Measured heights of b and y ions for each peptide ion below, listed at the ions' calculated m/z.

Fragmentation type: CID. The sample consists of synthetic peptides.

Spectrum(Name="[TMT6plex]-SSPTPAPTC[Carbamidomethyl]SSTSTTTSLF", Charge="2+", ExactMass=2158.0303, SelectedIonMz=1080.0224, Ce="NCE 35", msms=[(317.202, 0.030, "b1"), (404.234, 0.106, "b2"), (467.250, 0.030, "y4"), (568.298, 0.045, "y5"), (602.335, 0.545, "b4"), (669.345, 0.061, "y6"), (756.377, 0.076, "y7"), (770.425, 1.000, "b6"), (857.425, 0.061, "y8"), (944.457, 0.045, "y9"), (968.525, 0.076, "b8"), (1031.489, 0.076, "y10"), (1128.556, 0.091, "b9"), (1191.520, 0.045, "y11"), (1215.588, 0.091, "b10"), (1302.620, 0.091, "b11"), (1389.620, 0.636, "y13"), (1403.667, 0.242, "b12"), (1490.699, 0.182, "b13"), (1557.710, 0.242, "y15"), (1591.747, 0.151, "b14"), (1692.795, 0.076, "b15"), (1755.811, 0.076, "y17"), (1793.843, 0.091, "b16"), (1842.843, 0.091, "y18")])

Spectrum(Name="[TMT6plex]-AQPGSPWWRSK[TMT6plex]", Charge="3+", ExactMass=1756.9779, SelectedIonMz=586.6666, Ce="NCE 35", msms=[(188.642, 0.020, "y1^2"), (301.207, 0.240, "b1"), (310.208, 0.010, "y3^2"), (376.276, 0.110, "y1"), (403.248, 0.040, "y4^2"), (429.266, 0.410, "b2"), (463.308, 0.320, "y2"), (496.287, 0.010, "y5^2"), (526.319, 0.010, "b3"), (544.814, 0.170, "y6^2"), (616.841, 0.070, "y8^2"), (619.409, 0.020, "y3"), (648.346, 0.090, "b9^2"), (665.367, 1.000, "y9^2"), (670.372, 0.330, "b5"), (691.862, 0.050, "b10^2"), (729.396, 0.240, "y10^2"), (805.488, 0.030, "y4"), (953.504, 0.130, "b7"), (1088.620, 0.040, "y6"), (1139.583, 0.010, "b8"), (1175.652, 0.030, "y7"), (1232.674, 0.010, "y8"), (1329.727, 0.040, "y9")])

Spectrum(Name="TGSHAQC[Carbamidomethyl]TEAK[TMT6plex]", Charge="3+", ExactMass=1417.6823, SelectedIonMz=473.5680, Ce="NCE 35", msms=[(224.160, 0.020, "y2^2"), (288.681, 0.030, "y3^2"), (339.205, 0.050, "y4^2"), (371.650, 0.040, "b7^2"), (376.276, 0.460, "y1"), (383.167, 0.020, "b4"), (419.221, 0.100, "y5^2"), (422.174, 0.230, "b8^2"), (447.313, 1.000, "y2"), (454.204, 0.250, "b5"), (486.696, 0.530, "b9^2"), (518.768, 0.020, "y7^2"), (522.214, 0.330, "b10^2"), (576.355, 0.280, "y3"), (582.263, 0.080, "b6"), (587.298, 0.020, "y8^2"), (630.814, 0.020, "y9^2"), (659.325, 0.010, "y10^2"), (677.403, 0.030, "y4"), (742.294, 0.060, "b7"), (843.341, 0.030, "b8")])